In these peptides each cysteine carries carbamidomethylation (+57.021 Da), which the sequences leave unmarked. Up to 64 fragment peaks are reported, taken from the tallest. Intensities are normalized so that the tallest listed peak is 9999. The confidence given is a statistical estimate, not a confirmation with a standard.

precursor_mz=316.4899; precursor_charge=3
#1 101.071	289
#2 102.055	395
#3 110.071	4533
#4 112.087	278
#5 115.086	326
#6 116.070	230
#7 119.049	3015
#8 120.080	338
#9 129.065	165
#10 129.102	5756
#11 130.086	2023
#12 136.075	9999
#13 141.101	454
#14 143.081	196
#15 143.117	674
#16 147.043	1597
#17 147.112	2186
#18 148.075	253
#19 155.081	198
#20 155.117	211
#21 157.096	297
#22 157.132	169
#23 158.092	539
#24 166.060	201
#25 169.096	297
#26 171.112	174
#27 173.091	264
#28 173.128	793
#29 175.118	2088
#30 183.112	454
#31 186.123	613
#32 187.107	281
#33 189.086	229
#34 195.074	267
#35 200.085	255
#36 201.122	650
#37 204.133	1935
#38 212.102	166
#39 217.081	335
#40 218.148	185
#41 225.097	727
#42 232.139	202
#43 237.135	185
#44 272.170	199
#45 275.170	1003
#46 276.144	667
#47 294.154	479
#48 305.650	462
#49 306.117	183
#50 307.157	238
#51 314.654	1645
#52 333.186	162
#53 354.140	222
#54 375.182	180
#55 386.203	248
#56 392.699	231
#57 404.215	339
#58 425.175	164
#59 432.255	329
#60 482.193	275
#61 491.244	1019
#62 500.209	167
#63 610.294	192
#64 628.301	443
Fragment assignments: y1 +K (147.11), y2 +G (204.13), y3 +A (275.17), y4 +E (404.22), y5 +S (491.24), y6 +H (628.30), y6 2+ (314.65), y8 2+ +GV (392.70), y1-H2O (129.10), y1-NH3 (130.09), y2-H2O (186.12), y2-NH3 (187.11), y4-H2O (386.20), y6-H2O (610.29), y6-H2O 2+ (305.65), int(AG-CO) (101.07), int(AG) (129.07), int(GV) (157.10), int(SE-CO) (189.09), int(SE) (217.08), int(HS) (225.10), int(VH) (237.14), int(GVH) (294.15), int(HSE) (354.14), int(HSEA) (425.18), immonium E (102.06), immonium H (110.07), immonium Y (136.08)
Putative peptide: YGVHSEAGK
Conf.: high, 99%
PTMs: none
Calculated mass: 946.4508 Da
Mass error: -3.1 ppm
Bonds covered: 7 of 8
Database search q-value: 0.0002
Neutral mass: 946.448 Da

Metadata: Proteins were cut into peptides with trypsin. Instrument = Q Exactive HF; fragmentation = HCD.